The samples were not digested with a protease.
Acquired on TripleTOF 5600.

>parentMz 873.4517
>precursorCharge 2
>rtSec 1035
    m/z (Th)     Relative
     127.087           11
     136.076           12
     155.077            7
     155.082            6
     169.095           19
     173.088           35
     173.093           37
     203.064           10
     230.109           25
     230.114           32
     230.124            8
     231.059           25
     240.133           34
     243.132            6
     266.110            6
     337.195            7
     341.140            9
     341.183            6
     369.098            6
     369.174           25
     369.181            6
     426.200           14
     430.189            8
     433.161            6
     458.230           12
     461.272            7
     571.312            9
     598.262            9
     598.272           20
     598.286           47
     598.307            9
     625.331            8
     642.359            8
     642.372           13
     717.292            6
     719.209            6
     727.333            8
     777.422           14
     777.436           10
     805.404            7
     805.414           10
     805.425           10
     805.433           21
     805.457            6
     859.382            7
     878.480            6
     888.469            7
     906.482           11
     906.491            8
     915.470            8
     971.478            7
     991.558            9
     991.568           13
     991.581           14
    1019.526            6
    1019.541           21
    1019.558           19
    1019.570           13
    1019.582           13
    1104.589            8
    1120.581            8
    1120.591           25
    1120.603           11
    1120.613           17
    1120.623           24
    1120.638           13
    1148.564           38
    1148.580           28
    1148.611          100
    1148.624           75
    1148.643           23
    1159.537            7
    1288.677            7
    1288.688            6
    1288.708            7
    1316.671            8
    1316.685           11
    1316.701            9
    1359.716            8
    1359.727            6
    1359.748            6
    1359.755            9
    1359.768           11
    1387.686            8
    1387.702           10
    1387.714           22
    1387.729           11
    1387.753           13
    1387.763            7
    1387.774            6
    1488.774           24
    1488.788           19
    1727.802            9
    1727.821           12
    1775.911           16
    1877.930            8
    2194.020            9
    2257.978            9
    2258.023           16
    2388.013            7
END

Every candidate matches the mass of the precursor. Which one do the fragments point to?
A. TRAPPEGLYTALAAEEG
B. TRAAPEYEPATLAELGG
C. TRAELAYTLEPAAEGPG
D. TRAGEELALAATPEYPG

C, namely TRAELAYTLEPAAEGPG. Looking at matched b and y ions, we get 1 for A, 2 for B, 15 for C and 3 for D.

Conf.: 99%
Matched peaks:
* 173.09 = y2
* 230.11 = y3
* 430.19 = y5
* 598.29 = y7
* 727.33 = y8
* 1288.68 = y13
* 458.23 = b4
* 571.31 = b5
* 642.36 = b6
* 805.43 = b7
* 906.48 = b8
* 1019.56 = b9
* 1148.58 = b10
* 1316.69 = b12
* 1387.73 = b13
* 155.08 = y2-H2O
* 341.14 = y4-H2O
* 625.33 = b6-NH3
* 888.47 = b8-H2O
* 777.44 = a7
* 878.48 = a8
* 991.56 = a9
* 1120.60 = a10
* 1288.69 = a12
* 1359.73 = a13
* 240.13 = int. PAA
* 369.18 = int. EPAA
* 426.20 = int. PAAEG
* 136.08 = immonium Y